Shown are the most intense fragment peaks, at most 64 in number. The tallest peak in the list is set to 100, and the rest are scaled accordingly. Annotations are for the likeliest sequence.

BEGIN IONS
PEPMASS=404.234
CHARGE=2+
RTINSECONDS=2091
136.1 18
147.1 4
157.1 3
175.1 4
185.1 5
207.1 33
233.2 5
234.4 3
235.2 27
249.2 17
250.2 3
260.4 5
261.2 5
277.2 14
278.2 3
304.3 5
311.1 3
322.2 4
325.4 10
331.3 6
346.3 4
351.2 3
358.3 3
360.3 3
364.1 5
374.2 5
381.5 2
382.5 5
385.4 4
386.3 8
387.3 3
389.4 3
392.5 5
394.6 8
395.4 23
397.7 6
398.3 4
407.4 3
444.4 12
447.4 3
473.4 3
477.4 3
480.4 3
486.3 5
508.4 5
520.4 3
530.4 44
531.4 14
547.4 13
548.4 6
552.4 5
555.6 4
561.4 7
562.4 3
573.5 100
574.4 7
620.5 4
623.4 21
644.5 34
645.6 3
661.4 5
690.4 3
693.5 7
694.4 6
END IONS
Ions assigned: 147.1 [y1], 207.1 [a2], 235.2 [b2], 260.4 [y2], 331.3 [y3], 364.1 [b3], 395.4 [p-H2O^2+], 444.4 [y4], 477.4 [b4], 530.4 [b5-H2O], 531.4 [b5-H2O isotope], 573.5 [y5], 574.4 [y5 isotope], 644.5 [y6], 645.6 [y6 isotope], 661.4 [b6]
Top candidate: YAELAIK
Posterior probability: 99%
Chemical formula: C38H62N8O11; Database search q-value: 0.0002; Source protein: Aminopeptidase (CD630_35950, Q181J7); Protein positions: 10-16; Species: Clostridioides difficile; Measured neutral mass: 806.453 Da; Residues the ladder does not order: none

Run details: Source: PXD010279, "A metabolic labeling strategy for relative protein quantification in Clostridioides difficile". The specimen is from Clostridioides difficile 630. Conditions of this sample: strain: 630Δerm; material: cells; extract: cytosolic protein fraction; medium: brain heart infusion (BHI) complex medium; time: late exponential phase; internal standard: 15N-labelled cells grown on 15N-CDCM. The protease used was trypsin. Tandem mass spectra were obtained on LTQ Orbitrap Velos by means of CID fragmentation. Expect fragment mass errors of up to 0.5 m/z.